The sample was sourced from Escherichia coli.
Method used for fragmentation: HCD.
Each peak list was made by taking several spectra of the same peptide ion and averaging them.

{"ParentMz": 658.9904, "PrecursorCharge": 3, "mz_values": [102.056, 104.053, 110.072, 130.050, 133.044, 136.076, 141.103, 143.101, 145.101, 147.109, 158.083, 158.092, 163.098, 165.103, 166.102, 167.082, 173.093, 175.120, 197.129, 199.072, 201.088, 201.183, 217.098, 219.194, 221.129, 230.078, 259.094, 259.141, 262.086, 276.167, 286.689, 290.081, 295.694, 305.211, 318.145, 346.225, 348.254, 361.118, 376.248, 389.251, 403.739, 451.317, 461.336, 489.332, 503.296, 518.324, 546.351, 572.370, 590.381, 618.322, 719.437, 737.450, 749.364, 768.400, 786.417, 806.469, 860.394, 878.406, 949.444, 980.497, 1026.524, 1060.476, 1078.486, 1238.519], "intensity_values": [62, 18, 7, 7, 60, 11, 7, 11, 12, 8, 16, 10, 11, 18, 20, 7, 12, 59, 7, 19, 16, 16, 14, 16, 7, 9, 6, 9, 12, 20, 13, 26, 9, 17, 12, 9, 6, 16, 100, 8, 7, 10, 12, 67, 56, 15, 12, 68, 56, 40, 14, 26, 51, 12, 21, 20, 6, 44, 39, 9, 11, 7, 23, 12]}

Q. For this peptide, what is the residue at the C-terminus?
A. R, that is, arginine.

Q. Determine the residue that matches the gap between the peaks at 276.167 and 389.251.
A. That is a gap of 113.084, so it matches leucine or isoleucine (L/I) (residue mass 113.084).

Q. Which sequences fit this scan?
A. (itraq8)-ALTFC(cam)EAEMDNLTR 0.99

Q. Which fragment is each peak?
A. y1 = 175.120, y2 = 276.167, y3 = 389.251, y4 = 503.296, y5 = 618.322, y6 = 749.364, y7 = 878.406, y8 = 949.444, y9 = 1078.486, y10 = 1238.519, b1 = 376.248, b2 = 489.332, b3 = 590.381, b4 = 737.450, b6 = 1026.524, y1-17 = 158.092, y2-17 = 259.141, y7-18 = 860.394, y9-18 = 1060.476, b3-18 = 572.370, b4-18 = 719.437, a1 = 348.254, a2 = 461.336, internal EA-28 = 173.093, internal EA = 201.088, internal DN = 230.078, internal C(cam)E-28 = 262.086, internal C(cam)E = 290.081, internal C(cam)EA = 361.118, imm E = 102.056, imm M = 104.053, imm C(cam) = 133.044, cleaved tag = 305.211

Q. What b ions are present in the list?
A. b1, b2, b3, b4 and b6.

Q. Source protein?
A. Chromosome partition protein MukB (mukB, P22523), residues 1081 to 1094.